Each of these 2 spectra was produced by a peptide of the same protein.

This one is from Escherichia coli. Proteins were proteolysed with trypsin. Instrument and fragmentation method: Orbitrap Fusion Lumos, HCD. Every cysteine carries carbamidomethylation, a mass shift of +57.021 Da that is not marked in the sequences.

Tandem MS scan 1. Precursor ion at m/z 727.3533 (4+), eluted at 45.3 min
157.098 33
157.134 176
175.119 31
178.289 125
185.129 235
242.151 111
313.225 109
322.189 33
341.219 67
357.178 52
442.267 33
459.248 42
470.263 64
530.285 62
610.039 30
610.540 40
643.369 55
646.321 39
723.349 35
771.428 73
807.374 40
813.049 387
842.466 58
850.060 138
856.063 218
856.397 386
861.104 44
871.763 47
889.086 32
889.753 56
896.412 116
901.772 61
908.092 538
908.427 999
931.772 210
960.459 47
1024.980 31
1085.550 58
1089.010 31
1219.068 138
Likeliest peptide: IAGVEPYQEKPGEEYMNEAQLAHFR
Conf.: 0.99
Lower-ranked matches: none close
Identified fragments:
m/z 908.427: y23(3+) 13C
m/z 908.092: y23(3+)
m/z 813.049: y20(3+)
m/z 856.397: y21(3+) 13C
m/z 185.129: b2
m/z 856.063: y21(3+)
m/z 931.772: y24(3+)
m/z 157.134: a2
m/z 1219.068: y20(2+)
m/z 896.412: y15(2+)
m/z 242.151: b3
m/z 313.225: a4
m/z 771.428: y6
m/z 341.219: b4
m/z 470.263: b5
m/z 530.285: y4
m/z 842.466: y7
m/z 1085.550: y9
m/z 643.369: y5
m/z 357.178: int AGVE
m/z 960.459: y16(2+)
m/z 459.248: y3
m/z 646.321: int PYQEK
m/z 322.189: y2
m/z 442.267: a5
m/z 157.098: int GV
m/z 889.086: y22(3+)
m/z 175.119: y1
m/z 1024.980: y17(2+)
m/z 1089.010: y18(2+)

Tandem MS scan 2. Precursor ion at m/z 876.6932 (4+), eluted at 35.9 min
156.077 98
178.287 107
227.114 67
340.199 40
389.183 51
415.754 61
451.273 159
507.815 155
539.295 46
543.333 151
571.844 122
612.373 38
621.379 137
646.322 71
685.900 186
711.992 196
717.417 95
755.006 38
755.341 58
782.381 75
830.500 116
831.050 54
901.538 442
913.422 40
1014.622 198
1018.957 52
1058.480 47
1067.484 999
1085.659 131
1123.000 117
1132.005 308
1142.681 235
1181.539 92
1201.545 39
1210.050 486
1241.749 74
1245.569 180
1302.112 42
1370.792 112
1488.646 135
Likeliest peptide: KTSSLSILAIAGVEPYQEKPGEEYMNEAQLAH
Conf.: 0.99
Lower-ranked matches: none close
Identified fragments:
m/z 1067.484: y18(2+)
m/z 1210.050: y21(2+)
m/z 901.538: b9
m/z 1132.005: y19(2+)
m/z 1142.681: b12
m/z 1014.622: b10
m/z 711.992: y18(3+)
m/z 685.900: b14(2+)
m/z 1245.569: y22(2+)
m/z 451.273: b9(2+)
m/z 507.815: b10(2+)
m/z 543.333: b11(2+)
m/z 621.379: b13(2+)
m/z 1488.646: y13
m/z 1085.659: b11
m/z 571.844: b12(2+)
m/z 1123.000: y19-18(2+)
m/z 830.500: b8
m/z 1370.792: b14
m/z 156.077: y1
m/z 717.417: b7
m/z 1181.539: y20(2+)
m/z 782.381: y7
m/z 1241.749: b13
m/z 646.322: int PYQEK
m/z 227.114: y2
m/z 415.754: b8(2+)
m/z 755.341: y19(3+) 13C
m/z 1018.957: y17(2+)
m/z 389.183: int PYQ
m/z 1058.480: y9-18
m/z 539.295: y5
m/z 1302.112: y23(2+)
m/z 340.199: y3
m/z 913.422: y8
m/z 1201.545: y21-17(2+)
m/z 755.006: y19(3+)
m/z 612.373: b13-18(2+)

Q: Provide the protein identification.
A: RNA polymerase-binding transcription factor DksA (dksA, P0ABS3).

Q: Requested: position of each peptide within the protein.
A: KTSSLSILAIAGVEPYQEKPGEEYMNEAQLAH (8-39), IAGVEPYQEKPGEEYMNEAQLAHFR (17-41).

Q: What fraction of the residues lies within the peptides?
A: Coverage: 34 of 151 residues, 23%.